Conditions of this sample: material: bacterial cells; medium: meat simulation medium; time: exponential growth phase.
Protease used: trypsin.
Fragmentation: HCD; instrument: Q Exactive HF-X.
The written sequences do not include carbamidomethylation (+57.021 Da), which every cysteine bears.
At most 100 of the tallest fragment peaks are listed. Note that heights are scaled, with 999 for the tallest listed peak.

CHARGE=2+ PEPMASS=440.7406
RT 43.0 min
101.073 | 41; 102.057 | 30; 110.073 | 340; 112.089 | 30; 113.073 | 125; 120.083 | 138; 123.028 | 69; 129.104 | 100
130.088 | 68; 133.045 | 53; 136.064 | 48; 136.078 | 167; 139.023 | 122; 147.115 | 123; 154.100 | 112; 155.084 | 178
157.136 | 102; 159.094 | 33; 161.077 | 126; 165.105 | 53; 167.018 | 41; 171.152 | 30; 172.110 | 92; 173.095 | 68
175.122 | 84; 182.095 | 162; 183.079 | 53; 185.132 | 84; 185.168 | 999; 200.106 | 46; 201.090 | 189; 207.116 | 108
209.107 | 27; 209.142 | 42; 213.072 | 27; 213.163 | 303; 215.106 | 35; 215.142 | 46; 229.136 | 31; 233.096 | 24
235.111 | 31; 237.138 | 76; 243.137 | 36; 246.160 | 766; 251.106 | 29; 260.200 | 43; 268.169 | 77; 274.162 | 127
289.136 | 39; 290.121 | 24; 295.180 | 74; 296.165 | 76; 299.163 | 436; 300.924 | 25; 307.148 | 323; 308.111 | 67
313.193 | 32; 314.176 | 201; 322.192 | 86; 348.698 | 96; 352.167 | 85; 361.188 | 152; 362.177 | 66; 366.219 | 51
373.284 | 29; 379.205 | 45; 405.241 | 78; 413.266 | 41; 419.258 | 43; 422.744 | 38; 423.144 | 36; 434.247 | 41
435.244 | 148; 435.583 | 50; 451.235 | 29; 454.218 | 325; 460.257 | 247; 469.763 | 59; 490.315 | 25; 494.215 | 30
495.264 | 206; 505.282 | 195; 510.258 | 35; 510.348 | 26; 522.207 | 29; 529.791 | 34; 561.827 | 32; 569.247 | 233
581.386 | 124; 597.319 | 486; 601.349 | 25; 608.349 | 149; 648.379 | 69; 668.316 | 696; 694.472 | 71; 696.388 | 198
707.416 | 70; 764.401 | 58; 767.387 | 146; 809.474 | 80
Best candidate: LVVDFCK
How sure: high, 99%
Modified residues: only the fixed ones; Chemical formula: C40H65N9O11S; Calculated monoisotopic mass: 879.4524 Da; Matched intensity: 33%; Cleavages seen: 6 of 6; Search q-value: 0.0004; Organism: Carnobacterium divergens
Peaks accounted for: 120.08 is Imm-F; 129.10 is y1-H2O; 130.09 is y1-NH3; 133.05 is Imm-C(cam); 147.12 is y1; 185.17 is a2; 213.16 is b2; 289.14 is y2-H2O; 290.12 is y2-NH3; 307.15 is y2; 314.18 is int(VVD); 362.18 is int(VDF); 454.22 is y3; 522.21 is int(VDFC); 569.25 is y4; 668.32 is y5; 767.39 is y6
Another precursor seems to contribute: QAIAELVHVDAR (3+), giving 175.12 is y1; 200.11 is b2; 246.16 is y2; 313.19 is b3; 361.19 is y3; 460.26 is y4; 597.32 is y5; 696.39 is y6; 809.47 is y7